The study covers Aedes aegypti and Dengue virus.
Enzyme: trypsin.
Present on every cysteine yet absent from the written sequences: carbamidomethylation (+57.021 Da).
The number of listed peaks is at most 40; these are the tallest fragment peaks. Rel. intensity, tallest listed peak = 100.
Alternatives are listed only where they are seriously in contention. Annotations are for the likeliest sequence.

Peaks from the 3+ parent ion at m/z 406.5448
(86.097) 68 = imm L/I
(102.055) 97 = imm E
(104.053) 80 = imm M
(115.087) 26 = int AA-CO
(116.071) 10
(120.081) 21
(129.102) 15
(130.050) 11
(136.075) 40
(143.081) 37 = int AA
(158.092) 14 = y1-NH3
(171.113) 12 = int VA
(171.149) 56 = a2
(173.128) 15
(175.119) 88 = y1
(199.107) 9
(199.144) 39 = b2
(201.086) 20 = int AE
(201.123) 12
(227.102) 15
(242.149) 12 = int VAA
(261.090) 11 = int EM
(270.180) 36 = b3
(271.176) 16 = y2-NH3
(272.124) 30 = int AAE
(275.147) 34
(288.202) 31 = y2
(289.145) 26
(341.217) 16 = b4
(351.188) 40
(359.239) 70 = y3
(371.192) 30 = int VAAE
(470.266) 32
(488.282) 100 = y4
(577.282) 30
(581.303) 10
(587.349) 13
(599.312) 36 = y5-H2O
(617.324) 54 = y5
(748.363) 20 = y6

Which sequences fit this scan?
- VVAAEMEEALR | high, 99%

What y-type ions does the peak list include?
y1, y2, y3, y4, y5 and y6.